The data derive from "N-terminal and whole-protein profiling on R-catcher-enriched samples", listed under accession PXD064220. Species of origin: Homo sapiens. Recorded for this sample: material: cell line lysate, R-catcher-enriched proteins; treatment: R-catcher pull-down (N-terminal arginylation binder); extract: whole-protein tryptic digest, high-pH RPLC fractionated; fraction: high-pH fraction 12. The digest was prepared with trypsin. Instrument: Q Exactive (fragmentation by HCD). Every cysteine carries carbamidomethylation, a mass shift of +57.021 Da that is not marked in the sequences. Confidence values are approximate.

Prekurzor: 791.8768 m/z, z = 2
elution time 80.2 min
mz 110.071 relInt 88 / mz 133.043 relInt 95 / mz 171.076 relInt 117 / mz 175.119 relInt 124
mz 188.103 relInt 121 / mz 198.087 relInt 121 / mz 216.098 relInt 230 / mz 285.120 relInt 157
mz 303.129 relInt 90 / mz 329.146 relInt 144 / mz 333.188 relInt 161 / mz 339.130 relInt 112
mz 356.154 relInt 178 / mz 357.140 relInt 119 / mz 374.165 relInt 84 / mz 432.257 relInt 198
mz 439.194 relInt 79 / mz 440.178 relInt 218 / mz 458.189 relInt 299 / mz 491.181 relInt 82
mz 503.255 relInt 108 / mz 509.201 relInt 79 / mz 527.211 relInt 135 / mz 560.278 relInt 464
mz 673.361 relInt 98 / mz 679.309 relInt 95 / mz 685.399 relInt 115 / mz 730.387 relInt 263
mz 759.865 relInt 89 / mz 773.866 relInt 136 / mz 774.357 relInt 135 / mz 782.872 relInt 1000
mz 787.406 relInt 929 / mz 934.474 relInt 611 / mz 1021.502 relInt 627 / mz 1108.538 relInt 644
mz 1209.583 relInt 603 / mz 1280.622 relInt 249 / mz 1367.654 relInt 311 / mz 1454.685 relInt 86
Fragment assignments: 175.119 y1 +R | 503.255 y5 | 560.278 y6 +G | 673.361 y7 +L | 730.387 y8 +G | 787.406 y9 +G | 934.474 y10 +F | 1021.502 y11 +S | 1108.538 y12 +S | 1209.583 y13 +T | 1280.622 y14 +A | 1367.654 y15 +S | 1454.685 y16 +S | 216.098 b2 +QS | 303.129 b3 +S | 374.165 b4 +A | 198.087 b2-H2O | 285.120 b3-H2O | 356.154 b4-H2O | 357.140 b4-NH3 | 458.189 b5-NH3 | 188.103 a2 | 782.872 precursor-H2O++ | 329.146 int. GGS[Formyl]V
Candidate: QSSATSSFGGLGGGS[Formyl]VR [0.85]
Modifications: formylation on S15
Error: +0.5 ppm
Intensity explained: 80%
Bonds covered: 13 of 16
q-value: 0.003
Protein match: Keratin, type I cytoskeletal 19 (KRT19, P08727)
Species: Homo sapiens
Observed mass: 1581.739 Da
Order not shown by the fragments: G13-V16